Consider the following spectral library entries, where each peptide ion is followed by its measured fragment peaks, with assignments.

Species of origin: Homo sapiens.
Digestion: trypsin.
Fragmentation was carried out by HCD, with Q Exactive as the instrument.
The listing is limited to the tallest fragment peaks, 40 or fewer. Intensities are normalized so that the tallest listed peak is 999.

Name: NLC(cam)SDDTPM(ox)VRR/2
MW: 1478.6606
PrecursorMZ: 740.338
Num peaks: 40
129.1022 24
133.0429 35 imm C(cam)
175.1189 55 y1
200.1389 68 a2
228.1339 31 b2
356.2160 65 y6-CH4SO++
388.1668 22 b3
388.2145 69 y6++
413.7287 49 y7-CH4SO++
445.7286 42 y7++
452.7017 19
478.1237 33 C(cam)SDD internal
572.3069 14
593.3519 15
594.7733 15 y10-CH4SO++
610.3752 15 y5-CH4SO
626.7720 12 y10++
651.3148 10
657.3469 16 y5-NH3
662.8316 15
674.3754 11 y5
676.3639 74
686.3253 21
694.8279 13
699.3293 34
699.8242 95
705.2476 30 b6
708.3359 999 precursor-CH4SO++
711.4244 65 y6-CH4SO
731.3286 17 precursor-H2O++
731.8232 49 precursor-NH3++
775.4221 38 y6
826.4518 12 y7-CH4SO
904.3947 19
1011.4827 21
1075.4819 18 y9-NH3
1171.5178 24
1188.5392 10 y10-CH4SO
1235.5154 12 y10-NH3
1241.5455 15
Certainty: very strong

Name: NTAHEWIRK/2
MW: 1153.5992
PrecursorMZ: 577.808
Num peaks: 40
101.0713 55
110.0715 212 imm H
129.1022 999 y1-H2O
130.0862 114 y1-NH3
143.0813 63
147.1127 165 y1
154.0495 73
171.0761 71
173.1285 168
175.1189 183
186.1234 61
188.1028 62 a2
201.1235 56
216.0977 119 b2
218.1499 72
267.1166 53
289.1864 56
360.2229 50
416.2972 61 y3
434.7428 124 y6++
470.2662 59 y7++
477.7534 208
513.7596 88
520.7849 45 y8++
545.2693 82
564.3083 65
568.8050 75 precursor-H2O++
569.2969 159 precursor-NH3++
602.3765 107 y4
660.3666 87
711.3783 156
731.4186 153 y5
791.4072 96
826.4039 350
855.4622 62
868.4773 183 y6
913.4527 78
919.4609 134
939.5159 114 y7
954.4984 135
Certainty: very strong

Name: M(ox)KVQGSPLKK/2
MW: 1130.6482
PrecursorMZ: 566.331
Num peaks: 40
110.0713 69
129.1020 999 y1-H2O
130.0860 96 y1-NH3
147.1126 298 y1
175.1189 278
184.1076 72
204.1338 75
212.1390 227 b2-CH4SO
275.2076 126 y2
276.1371 304 b2
311.2071 83 b3-CH4SO
339.2373 110 PLK internal
375.2060 248 b3
407.1550 77
416.2500 326
424.1819 94
456.2184 97
485.3426 119 y4
525.8203 71
534.3304 379 precursor-CH4SO++
548.2478 82
548.7791 68
549.2853 79
556.7996 135
557.2939 423
629.3967 220 y6
647.3165 77 b6
675.3915 182
739.4429 64 y7-H2O
740.4267 198 y7-NH3
757.4564 286 y7
776.4118 69
793.4502 83 b8-CH4SO
828.4396 57
856.5229 599 y8
857.4481 82 b8
904.4628 73
956.4963 65
984.6152 37 y9
1016.5214 80
Certainty: very strong